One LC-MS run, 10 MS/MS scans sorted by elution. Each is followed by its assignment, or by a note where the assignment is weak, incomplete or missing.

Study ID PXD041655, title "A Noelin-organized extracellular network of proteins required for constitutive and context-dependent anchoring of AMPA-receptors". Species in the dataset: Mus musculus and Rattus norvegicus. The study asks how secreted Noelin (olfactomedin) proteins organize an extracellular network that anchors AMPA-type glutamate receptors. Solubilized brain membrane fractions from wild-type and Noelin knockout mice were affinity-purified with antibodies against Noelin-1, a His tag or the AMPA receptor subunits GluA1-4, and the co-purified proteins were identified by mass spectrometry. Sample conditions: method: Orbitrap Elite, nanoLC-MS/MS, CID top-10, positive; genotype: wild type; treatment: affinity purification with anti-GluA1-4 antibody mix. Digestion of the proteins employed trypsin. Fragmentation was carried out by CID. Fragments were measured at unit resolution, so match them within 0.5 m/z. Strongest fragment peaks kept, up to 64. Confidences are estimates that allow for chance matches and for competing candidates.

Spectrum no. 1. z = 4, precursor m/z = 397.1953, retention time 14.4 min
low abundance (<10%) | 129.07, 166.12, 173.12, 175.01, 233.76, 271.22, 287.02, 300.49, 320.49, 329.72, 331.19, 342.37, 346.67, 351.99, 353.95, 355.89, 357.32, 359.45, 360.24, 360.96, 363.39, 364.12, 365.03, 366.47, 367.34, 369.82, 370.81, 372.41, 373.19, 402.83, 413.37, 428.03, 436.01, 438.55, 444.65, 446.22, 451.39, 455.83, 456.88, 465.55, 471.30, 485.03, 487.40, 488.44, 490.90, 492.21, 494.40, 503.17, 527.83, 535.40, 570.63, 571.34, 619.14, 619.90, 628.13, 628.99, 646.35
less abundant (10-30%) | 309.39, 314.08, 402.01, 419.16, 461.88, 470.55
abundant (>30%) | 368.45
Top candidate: DSKDSLHANTAN[Deamidated]RR (prob. 50%); or DSKDSLHAN[Deamidated]TANRR (prob. 45%)
Localization is not certain.
Marked peaks, assuming the first: 402.01 [y7++], 470.55 [y8++], 646.35 [b6], 314.08 [b3-NH3 or y2-NH3], 461.88 [y8-H2O++ or y12+++]

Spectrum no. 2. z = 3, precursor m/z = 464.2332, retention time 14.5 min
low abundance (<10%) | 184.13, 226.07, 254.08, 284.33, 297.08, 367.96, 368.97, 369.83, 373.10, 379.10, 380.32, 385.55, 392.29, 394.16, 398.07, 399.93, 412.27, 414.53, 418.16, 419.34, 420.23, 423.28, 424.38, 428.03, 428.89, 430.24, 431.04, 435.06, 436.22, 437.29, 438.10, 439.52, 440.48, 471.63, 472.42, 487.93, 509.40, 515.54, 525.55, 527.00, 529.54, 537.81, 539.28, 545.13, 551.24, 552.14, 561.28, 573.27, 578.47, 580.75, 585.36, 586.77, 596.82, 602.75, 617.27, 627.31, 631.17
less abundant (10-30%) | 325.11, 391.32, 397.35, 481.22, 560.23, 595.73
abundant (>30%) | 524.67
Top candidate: EAAASNTNTLN[Deamidated]RK (prob. 45%); or EAAASN[Deamidated]TNTLNRK (prob. 40%); or EAAASNTN[Deamidated]TLNRK (prob. 10%)
Localization is not certain.
Marked peaks, assuming the first: 418.16 [y3], 481.22 [y8++], 524.67 [y9++], 560.23 [y10++], 595.73 [y11++], 430.24 [b5], 551.24 [y10-H2O++], 325.11 [b4-H2O]

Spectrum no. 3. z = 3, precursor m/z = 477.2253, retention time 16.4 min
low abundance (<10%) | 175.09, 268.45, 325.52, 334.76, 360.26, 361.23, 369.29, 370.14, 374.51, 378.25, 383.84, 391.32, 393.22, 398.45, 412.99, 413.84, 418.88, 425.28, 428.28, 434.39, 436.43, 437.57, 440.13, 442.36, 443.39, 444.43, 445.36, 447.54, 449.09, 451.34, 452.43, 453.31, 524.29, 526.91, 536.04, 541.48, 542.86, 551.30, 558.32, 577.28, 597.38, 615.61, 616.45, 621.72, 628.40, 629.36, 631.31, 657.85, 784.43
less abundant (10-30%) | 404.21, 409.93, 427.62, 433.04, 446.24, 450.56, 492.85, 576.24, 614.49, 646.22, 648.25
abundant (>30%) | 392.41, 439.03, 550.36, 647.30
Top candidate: DSKDSLHAN[Deamidated]TANR (prob. 50%); or DSKDSLHANTAN[Deamidated]R (prob. 45%)
Localization is not certain.
Marked peaks, assuming the first: 360.26 [y3], 576.24 [y5], 647.30 [y6], 784.43 [y7], 492.85 [y9++], 550.36 [y10++], 614.49 [y11++], 409.93 [y11+++], 657.85 [y12++], 439.03 [y12+++], 446.24 [b4], 646.22 [b6], 392.41 [b7++], 427.62 [b8++], 541.48 [y10-H2O++], 577.28 [y5 13C], 648.25 [y6 13C]

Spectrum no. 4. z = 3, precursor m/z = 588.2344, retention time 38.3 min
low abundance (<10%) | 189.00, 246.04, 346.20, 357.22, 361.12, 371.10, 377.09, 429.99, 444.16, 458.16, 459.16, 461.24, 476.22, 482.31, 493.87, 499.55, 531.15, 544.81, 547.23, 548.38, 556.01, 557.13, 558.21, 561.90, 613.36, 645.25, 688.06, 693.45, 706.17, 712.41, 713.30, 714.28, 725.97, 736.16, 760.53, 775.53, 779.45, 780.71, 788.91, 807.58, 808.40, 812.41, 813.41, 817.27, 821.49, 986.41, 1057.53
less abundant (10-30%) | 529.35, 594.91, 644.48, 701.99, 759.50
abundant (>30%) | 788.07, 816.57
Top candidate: MGGDDVMAC[Propionamide]VHDDNGR (prob. 90%)
Theoretical neutral mass: 1761.6869 Da
Error: -3.1 ppm
Bond coverage: 12 of 15
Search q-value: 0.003
Marked peaks: 346.20 [y3], 461.24 [y4], 713.30 [y6], 357.22 [y6++], 812.41 [y7], 986.41 [y8], 493.87 [y8++], 529.35 [y9++], 594.91 [y10++], 644.48 [y11++], 701.99 [y12++], 759.50 [y13++], 788.07 [y14++], 816.57 [y15++], 544.81 [y15+++], 361.12 [b4], 458.16 [b5-H2O], 557.13 [b6-H2O], 459.16 [b5-H2O 13C], 558.21 [b6-H2O 13C], 714.28 [y6 13C], 813.41 [y7 13C]

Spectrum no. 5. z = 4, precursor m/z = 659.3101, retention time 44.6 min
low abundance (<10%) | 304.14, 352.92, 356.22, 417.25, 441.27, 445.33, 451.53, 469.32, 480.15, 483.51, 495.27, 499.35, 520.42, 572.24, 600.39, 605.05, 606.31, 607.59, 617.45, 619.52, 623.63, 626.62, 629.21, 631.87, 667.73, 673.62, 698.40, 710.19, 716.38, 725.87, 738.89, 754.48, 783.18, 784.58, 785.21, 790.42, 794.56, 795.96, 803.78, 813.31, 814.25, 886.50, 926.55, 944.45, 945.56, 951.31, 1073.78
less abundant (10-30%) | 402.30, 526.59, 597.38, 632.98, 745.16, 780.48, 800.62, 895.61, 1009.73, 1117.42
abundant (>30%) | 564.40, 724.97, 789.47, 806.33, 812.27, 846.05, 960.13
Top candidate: SISNSQVEVLENC[Trioxidation]GHSVVM[Oxidation]ERPR (prob. 85%); or something unlisted (prob. 15%)
Theoretical neutral mass: 2633.2174 Da
Error: -2.3 ppm
Bond coverage: 8 of 22
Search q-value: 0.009
Species: Mus musculus
Marked peaks: 724.97 [y12++], 789.47 [y13++], 526.59 [y13+++], 846.05 [y14++], 564.40 [y14+++], 895.61 [y15++], 597.38 [y15+++], 960.13 [y16++], 1009.73 [y17++], 1117.42 [y19++], 745.16 [y19+++], 812.27 [y21+++], 617.45 [b6], 944.45 [b9], 780.48 [y13-H2O++], 698.40 [b7-H2O], 926.55 [b9-H2O], 402.30 [b4 or y6++], 945.56 [b9 13C]

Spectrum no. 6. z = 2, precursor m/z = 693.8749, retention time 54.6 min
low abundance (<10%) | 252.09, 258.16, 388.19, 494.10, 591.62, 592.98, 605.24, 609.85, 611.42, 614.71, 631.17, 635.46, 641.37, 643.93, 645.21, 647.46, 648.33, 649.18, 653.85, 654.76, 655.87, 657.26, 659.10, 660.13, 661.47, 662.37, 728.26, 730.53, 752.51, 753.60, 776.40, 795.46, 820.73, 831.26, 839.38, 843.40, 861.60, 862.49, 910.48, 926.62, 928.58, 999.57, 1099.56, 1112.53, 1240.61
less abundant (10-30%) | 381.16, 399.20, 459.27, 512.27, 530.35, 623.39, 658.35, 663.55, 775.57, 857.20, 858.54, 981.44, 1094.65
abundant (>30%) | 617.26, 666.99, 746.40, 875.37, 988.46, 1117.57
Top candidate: [Formyl]-LKELEESAAIQK (prob. 55%); or LK[Formyl]ELEESAAIQK (prob. 35%); or something unlisted (prob. 10%)
Localization is not certain.
Species: Mus musculus
Marked peaks, assuming the first: 388.19 [y3], 459.27 [y4], 530.35 [y5], 617.26 [y6], 746.40 [y7], 875.37 [y8], 988.46 [y9], 1117.57 [y10], 399.20 [b3], 512.27 [b4], 641.37 [b5], 928.58 [b8], 999.57 [b9], 1112.53 [b10], 1240.61 [b11], 258.16 [y2-NH3], 1099.56 [y10-H2O], 252.09 [b2-H2O], 381.16 [b3-H2O], 839.38 [b7-H2O], 910.48 [b8-H2O], 981.44 [b9-H2O], 623.39 [b5-H2O or y11++]

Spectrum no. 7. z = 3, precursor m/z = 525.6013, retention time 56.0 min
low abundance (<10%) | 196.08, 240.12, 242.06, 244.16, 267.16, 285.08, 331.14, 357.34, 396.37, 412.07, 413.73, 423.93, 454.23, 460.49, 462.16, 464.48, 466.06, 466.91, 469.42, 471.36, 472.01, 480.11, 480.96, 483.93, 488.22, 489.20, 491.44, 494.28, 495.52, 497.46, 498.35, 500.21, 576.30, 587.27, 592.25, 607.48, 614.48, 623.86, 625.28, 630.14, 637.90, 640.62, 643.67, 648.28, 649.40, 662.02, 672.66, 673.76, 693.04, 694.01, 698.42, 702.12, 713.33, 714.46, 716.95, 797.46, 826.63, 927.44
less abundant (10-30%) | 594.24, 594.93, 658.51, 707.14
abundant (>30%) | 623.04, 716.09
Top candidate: GSS[Formyl]AGFLTLHNAFPK (prob. 70%); or [Formyl]-GSSAGFLTLHNAFPK (prob. 10%); or GS[Formyl]SAGFLTLHNAFPK (prob. 10%)
Localization is not certain.
Marked peaks, assuming the first: 244.16 [y2], 196.08 [y3++], 462.16 [y4], 576.30 [y5], 713.33 [y6], 413.73 [y7++], 464.48 [y8++], 594.24 [y10++], 623.04 [y11++], 658.51 [y12++], 716.09 [y13++], 648.28 [b7], 500.21 [b10++], 242.06 [b3-H2O], 707.14 [y13-H2O++ or y13-NH3++], 714.46 [y6 13C]

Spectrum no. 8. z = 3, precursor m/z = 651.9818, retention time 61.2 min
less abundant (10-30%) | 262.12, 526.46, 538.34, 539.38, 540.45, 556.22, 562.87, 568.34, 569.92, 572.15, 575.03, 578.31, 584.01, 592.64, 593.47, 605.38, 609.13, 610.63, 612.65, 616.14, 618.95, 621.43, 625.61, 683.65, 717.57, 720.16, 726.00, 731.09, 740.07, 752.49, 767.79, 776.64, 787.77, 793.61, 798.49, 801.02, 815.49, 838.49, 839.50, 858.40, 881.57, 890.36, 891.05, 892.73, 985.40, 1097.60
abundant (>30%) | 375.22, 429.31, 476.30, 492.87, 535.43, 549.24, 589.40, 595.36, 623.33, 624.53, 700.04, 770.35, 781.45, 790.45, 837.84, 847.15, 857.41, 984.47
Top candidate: GFHTIPS[Formyl]TDISM[Oxidation]FTLSR (prob. 70%); or GFHTIPST[Formyl]DISM[Oxidation]FTLSR (prob. 15%); or something unlisted (prob. 15%)
Localization is not certain.
Species: Mus musculus
Marked peaks, assuming the first: 262.12 [y2], 375.22 [y3], 476.30 [y4], 623.33 [y5], 770.35 [y6], 857.41 [y7], 429.31 [y7++], 700.04 [y12++], 556.22 [b5], 984.47 [b9], 492.87 [b9++], 1097.60 [b10], 549.24 [b10++], 740.07 [b13++], 790.45 [b14++], 847.15 [b15++], 890.36 [b16++], 540.45 [b10-H2O++], 781.45 [b14-H2O++], 837.84 [b15-H2O++], 881.57 [b16-H2O++], 584.01 [b11-H2O++ or y15+++], 858.40 [y7 13C], 985.40 [b9 13C]

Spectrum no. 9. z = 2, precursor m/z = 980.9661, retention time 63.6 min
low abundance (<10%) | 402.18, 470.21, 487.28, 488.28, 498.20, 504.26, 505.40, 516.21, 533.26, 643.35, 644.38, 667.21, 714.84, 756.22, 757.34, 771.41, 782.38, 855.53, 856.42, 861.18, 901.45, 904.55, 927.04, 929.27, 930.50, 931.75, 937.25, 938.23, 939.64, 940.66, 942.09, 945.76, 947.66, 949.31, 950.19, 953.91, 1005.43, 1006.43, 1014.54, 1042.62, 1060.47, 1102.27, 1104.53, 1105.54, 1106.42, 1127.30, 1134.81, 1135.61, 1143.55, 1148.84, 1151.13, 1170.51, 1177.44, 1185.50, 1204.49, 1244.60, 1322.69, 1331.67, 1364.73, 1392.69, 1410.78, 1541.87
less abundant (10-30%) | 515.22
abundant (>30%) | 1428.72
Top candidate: GFNTLPSTEISM[Oxidation]YTLS[Formyl]R (prob. 55%); or GFNTLPSTEISM[Oxidation]YT[Formyl]LSR (prob. 25%); or GFNTLPSTEIS[Formyl]M[Oxidation]YTLSR (prob. 5%); or something unlisted (prob. 15%)
Localization is not certain.
Marked peaks, assuming the first: 901.45 [y7], 1014.54 [y8], 1143.55 [y9], 1331.67 [y11], 1428.72 [y12], 714.84 [y12++], 1541.87 [y13], 533.26 [b5], 487.28 [y4-NH3], 1410.78 [y12-H2O], 515.22 [b5-H2O], 505.40 [a5]

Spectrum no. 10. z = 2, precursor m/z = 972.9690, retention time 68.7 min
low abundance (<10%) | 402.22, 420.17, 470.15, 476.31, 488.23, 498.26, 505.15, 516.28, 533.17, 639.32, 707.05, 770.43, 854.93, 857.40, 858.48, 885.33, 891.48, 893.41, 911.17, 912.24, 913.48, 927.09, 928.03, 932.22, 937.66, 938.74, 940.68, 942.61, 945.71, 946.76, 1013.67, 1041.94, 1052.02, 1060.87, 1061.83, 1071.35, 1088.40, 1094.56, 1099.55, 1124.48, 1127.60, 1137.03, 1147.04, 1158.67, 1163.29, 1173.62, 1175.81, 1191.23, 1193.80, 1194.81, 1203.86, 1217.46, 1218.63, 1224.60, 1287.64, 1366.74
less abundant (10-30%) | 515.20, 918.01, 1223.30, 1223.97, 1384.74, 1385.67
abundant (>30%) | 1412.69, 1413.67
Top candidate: GFNTLPS[Formyl]TEISMYTLSR (prob. 25%); or GFNTLPST[Formyl]EISMYTLSR (prob. 10%); or something unlisted (prob. 65%)
Localization is not certain.
Marked peaks, assuming the first: 476.31 [y4], 639.32 [y5], 770.43 [y6], 857.40 [y7], 1099.55 [y9], 1412.69 [y12], 420.17 [b4], 533.17 [b5], 1088.40 [b10], 402.22 [b4-H2O], 515.20 [b5-H2O], 1158.67 [b11-NH3], 858.48 [y7 13C], 1413.67 [y12 13C]